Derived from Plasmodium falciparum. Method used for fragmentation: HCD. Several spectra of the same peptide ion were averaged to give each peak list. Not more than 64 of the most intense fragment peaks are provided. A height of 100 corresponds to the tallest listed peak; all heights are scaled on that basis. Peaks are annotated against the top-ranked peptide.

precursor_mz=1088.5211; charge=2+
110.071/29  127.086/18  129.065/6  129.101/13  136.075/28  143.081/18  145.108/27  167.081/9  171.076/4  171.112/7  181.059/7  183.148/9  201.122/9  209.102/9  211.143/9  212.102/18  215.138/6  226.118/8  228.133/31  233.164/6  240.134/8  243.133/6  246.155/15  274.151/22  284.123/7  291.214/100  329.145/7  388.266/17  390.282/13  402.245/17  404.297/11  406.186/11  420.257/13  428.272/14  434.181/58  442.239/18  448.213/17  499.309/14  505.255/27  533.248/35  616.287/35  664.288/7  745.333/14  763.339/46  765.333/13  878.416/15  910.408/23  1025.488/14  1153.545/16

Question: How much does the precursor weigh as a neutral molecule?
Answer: Neutral mass: 2175.028 Da; formula: (m/z − 1.00728) × 2.

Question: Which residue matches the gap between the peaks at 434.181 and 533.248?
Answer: Observed 99.067, residue mass 99.068, matched to valine (V).

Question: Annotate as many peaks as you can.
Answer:
448.213: y4
664.288: y6 +SE
765.333: y7 +T
878.416: y8 +L
1025.488: y9 +F
1153.545: y10 +Q
274.151: b1 +(itraq4)-E
434.181: b2 +C(cam)
533.248: b3 +V
763.339: b5 +TE
910.408: b6 +F
616.287: b4-H2O
745.333: b5-H2O
246.155: a1
406.186: a2
505.255: a3
201.122: int. VT
215.138: int. LT
145.108: intact tag

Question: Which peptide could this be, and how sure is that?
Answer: (itraq4)-EC(cam)VTEFIQFLTSEASDR
Probability correct: 99%

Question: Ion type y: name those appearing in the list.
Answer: y4, y6, y7, y8, y9 and y10.

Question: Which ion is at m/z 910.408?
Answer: m/z 910.408 corresponds to b6, i.e. the first 6 residues (ECVTEF), charge 1+.

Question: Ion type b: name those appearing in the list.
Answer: b1, b2, b3, b5 and b6.